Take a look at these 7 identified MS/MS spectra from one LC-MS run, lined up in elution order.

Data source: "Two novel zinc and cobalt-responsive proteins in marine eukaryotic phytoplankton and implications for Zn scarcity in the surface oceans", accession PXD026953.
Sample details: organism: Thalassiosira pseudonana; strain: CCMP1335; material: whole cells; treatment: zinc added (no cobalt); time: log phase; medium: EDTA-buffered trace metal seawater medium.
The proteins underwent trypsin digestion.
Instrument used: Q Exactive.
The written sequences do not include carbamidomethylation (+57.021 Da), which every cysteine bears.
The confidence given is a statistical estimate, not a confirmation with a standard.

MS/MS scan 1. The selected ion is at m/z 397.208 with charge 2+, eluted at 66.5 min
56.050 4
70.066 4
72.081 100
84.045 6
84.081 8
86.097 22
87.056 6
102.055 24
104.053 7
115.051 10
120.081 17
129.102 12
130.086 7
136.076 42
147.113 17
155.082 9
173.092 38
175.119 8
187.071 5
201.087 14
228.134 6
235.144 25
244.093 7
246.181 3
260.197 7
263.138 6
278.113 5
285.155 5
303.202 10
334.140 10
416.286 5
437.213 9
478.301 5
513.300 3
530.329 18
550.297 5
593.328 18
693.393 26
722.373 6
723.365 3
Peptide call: AEDAFLK, probability 0.99
Chemical formula: C36H56N8O12 | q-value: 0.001 | Observed mass: 792.401 Da | Order taken from the database: A4-F5
Peak assignments:
m/z 147.11: y1+
m/z 260.20: y2+
m/z 478.30: y4+
m/z 593.33: y5+
m/z 722.37: y6+
m/z 201.09: b2+
m/z 129.10: y1-H2O+
m/z 130.09: y1-NH3+
m/z 173.09: a2+
m/z 334.14: internal DAF
m/z 84.05: Imm-E-H2O
m/z 84.08: Imm-K-NH3
m/z 86.10: Imm-L/I
m/z 102.06: Imm-E
m/z 120.08: Imm-F

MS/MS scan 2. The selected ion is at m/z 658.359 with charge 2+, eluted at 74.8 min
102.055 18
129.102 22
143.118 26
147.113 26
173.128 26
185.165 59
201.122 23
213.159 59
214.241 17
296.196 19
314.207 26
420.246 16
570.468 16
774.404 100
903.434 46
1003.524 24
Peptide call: VLTVEPGEASSVK, probability 0.99
Chemical formula: C57H98N14O21 | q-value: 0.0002 | Observed mass: 1314.703 Da | Order taken from the database: V1-L2, P6-A9, S10-V12
Peak assignments:
m/z 147.11: y1+
m/z 420.25: y4+
m/z 774.40: y8+
m/z 903.43: y9+
m/z 213.16: b2+
m/z 314.21: b3+
m/z 129.10: y1-H2O+
m/z 296.20: b3-H2O+
m/z 185.17: a2+
m/z 173.13: internal TV-CO
m/z 201.12: internal TV
m/z 102.06: Imm-E

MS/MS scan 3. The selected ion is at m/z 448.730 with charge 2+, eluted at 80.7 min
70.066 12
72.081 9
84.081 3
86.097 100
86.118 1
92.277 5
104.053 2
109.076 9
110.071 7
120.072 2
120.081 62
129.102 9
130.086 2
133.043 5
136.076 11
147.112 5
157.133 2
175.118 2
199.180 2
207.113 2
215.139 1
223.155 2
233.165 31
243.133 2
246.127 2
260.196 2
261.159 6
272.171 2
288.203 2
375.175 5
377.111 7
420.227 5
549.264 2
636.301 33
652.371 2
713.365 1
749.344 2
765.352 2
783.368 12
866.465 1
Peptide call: LFSECIK, probability 0.99
Chemical formula: C40H65N9O12S | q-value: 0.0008 | Observed mass: 895.445 Da | Order taken from the database: none
Peak assignments:
m/z 147.11: y1+
m/z 260.20: y2+
m/z 420.23: y3+
m/z 549.26: y4+
m/z 636.30: y5+
m/z 783.37: y6+
m/z 261.16: b2+
m/z 129.10: y1-H2O+
m/z 130.09: y1-NH3+
m/z 765.35: y6-H2O+
m/z 233.17: a2+
m/z 377.11: internal SEC
m/z 84.08: Imm-K-NH3
m/z 86.10: Imm-L/I
m/z 120.08: Imm-F
m/z 133.04: Imm-C(cam)

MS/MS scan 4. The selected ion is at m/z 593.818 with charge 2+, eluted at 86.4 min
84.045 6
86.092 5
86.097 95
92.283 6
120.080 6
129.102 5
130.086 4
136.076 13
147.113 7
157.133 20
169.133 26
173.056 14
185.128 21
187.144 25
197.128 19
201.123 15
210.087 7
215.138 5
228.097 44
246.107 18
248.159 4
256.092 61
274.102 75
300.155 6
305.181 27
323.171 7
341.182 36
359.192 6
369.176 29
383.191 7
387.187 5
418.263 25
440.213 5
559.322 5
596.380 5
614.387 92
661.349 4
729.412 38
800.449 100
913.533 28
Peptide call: DGTIADPVLGTK, probability 0.99
Chemical formula: C51H87N13O19 | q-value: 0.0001 | Observed mass: 1185.621 Da | Order taken from the database: D1-G2, P7-V8
Peak assignments:
m/z 147.11: y1+
m/z 248.16: y2+
m/z 305.18: y3+
m/z 418.26: y4+
m/z 614.39: y6+
m/z 729.41: y7+
m/z 800.45: y8+
m/z 913.53: y9+
m/z 173.06: b2+
m/z 274.10: b3+
m/z 387.19: b4+
m/z 129.10: y1-H2O+
m/z 130.09: y1-NH3+
m/z 596.38: y6-H2O+
m/z 256.09: b3-H2O+
m/z 369.18: b4-H2O+
m/z 440.21: b5-H2O+
m/z 246.11: a3+
m/z 359.19: a4+
m/z 157.13: internal IA-CO
m/z 169.13: internal PV-CO
m/z 185.13: internal IA
m/z 187.14: internal TI-CO
m/z 197.13: internal PV
m/z 215.14: internal TI
m/z 300.16: internal IAD
m/z 383.19: internal ADPV
m/z 86.10: Imm-L/I

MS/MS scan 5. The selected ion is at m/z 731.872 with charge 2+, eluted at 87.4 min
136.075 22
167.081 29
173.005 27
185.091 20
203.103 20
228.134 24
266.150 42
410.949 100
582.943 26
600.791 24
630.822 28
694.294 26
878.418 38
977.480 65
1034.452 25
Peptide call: TTPSVVAITDDSTR, probability 0.90
Chemical formula: C60H103N17O25 | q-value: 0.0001 | Observed mass: 1461.729 Da | Order taken from the database: P3-V5, A7-I8, T9-R14
Peak assignments:
m/z 694.29: y6+
m/z 878.42: y8+
m/z 977.48: y9+
m/z 630.82: y12++
m/z 203.10: b2+
m/z 185.09: b2-H2O+

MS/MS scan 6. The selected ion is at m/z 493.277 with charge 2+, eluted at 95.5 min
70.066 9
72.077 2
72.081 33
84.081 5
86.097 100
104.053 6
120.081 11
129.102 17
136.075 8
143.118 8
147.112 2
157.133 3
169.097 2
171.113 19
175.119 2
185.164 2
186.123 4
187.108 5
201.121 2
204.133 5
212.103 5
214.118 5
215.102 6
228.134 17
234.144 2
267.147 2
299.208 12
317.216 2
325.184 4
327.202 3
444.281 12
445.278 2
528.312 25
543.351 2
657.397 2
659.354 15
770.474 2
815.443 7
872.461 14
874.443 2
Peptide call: LGGVMPNLGK, probability 0.99
Chemical formula: C43H76N12O12S | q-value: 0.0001 | Observed mass: 984.539 Da | Order taken from the database: P6-N7
Peak assignments:
m/z 147.11: y1+
m/z 204.13: y2+
m/z 317.22: y3+
m/z 528.31: y5+
m/z 659.35: y6+
m/z 815.44: y8+
m/z 872.46: y9+
m/z 171.11: b2+
m/z 228.13: b3+
m/z 327.20: b4+
m/z 129.10: y1-H2O+
m/z 186.12: y2-H2O+
m/z 187.11: y2-NH3+
m/z 299.21: y3-H2O+
m/z 143.12: a2+
m/z 212.10: internal PN
m/z 214.12: internal GGV
m/z 325.18: internal PNL
m/z 70.07: Imm-P
m/z 72.08: Imm-V
m/z 84.08: Imm-K-NH3
m/z 86.10: Imm-L/I
m/z 104.05: Imm-M

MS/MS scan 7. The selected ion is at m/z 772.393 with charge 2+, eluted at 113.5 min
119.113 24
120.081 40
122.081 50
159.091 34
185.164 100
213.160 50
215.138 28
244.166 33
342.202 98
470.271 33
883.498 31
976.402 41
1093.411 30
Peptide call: VLEIIEDEETEPK, probability 0.90
Chemical formula: C67H110N14O27 | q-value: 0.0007 | Observed mass: 1542.771 Da | Order taken from the database: V1-L2, E6-E11, P12-K13
Peak assignments:
m/z 244.17: y2+
m/z 976.40: y8+
m/z 213.16: b2+
m/z 342.20: b3+
m/z 185.16: a2+